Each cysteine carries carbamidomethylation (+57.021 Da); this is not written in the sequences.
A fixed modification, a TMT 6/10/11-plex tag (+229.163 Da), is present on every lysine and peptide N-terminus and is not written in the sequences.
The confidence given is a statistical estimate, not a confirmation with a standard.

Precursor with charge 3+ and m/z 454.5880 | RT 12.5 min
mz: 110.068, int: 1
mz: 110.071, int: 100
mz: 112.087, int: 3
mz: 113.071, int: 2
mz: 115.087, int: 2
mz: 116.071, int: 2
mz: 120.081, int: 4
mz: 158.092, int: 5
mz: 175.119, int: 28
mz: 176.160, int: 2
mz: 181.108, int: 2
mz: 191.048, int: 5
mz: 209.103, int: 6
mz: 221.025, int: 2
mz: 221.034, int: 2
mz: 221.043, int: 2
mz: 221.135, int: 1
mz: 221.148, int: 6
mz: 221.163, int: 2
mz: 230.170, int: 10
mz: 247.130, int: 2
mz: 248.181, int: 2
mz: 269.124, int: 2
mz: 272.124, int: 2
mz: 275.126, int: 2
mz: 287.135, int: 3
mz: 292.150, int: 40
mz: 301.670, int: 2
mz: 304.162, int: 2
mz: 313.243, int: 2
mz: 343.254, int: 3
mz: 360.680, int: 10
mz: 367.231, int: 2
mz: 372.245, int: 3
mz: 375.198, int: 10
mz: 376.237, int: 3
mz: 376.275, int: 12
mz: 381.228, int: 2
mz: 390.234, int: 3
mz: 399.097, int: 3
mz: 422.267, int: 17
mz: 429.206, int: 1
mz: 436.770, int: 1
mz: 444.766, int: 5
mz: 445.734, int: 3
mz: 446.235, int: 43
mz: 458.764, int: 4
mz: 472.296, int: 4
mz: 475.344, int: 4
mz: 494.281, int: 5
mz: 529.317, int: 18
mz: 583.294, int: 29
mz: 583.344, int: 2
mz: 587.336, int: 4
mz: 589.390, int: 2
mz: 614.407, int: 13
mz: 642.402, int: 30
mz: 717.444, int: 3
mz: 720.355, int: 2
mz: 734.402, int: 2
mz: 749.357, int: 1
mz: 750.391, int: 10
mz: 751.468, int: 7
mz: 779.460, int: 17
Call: LEGLHHAAER - 99%
Mods: only the fixed ones
Formula: C56[13C]4H97N18[15N]O17
Monoisotopic mass: 1360.7414 Da
Precursor error: +0.5 ppm
Share of listed intensity explained: 78%
Bonds covered: 9 of 9
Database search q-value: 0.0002
Explained peaks: immonium H = 110.071; immonium R-17 = 112.087; y1-17 = 158.092; y1 = 175.119; int(HA-28) = 181.108; int(HA) = 209.103; intact tag = 230.170; int(HH-28) = 247.130; int(AAE) = 272.124; int(HH) = 275.126; y2-17 = 287.135; y5(2+) = 292.150; y2 = 304.162; b1 = 343.254; y6(2+) = 360.680; y3 = 375.198; b5-18(2+) = 381.228; b5(2+) = 390.234; y4-17 = 429.206; y8(2+) = 445.734; y4 = 446.235; b6(2+) = 458.764; b2 = 472.296; b7(2+) = 494.281; b3 = 529.317; y5 = 583.294; a4 = 614.407; b4 = 642.402; y6 = 720.355; a5 = 751.468; b5 = 779.460

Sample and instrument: Species of origin: Oceanidesulfovibrio marinus. Sample conditions: run type: fraction series; strain: CS1; material: cells. Proteolysis was carried out with trypsin. Fragmentation was carried out by HCD, with Q Exactive Plus as the instrument.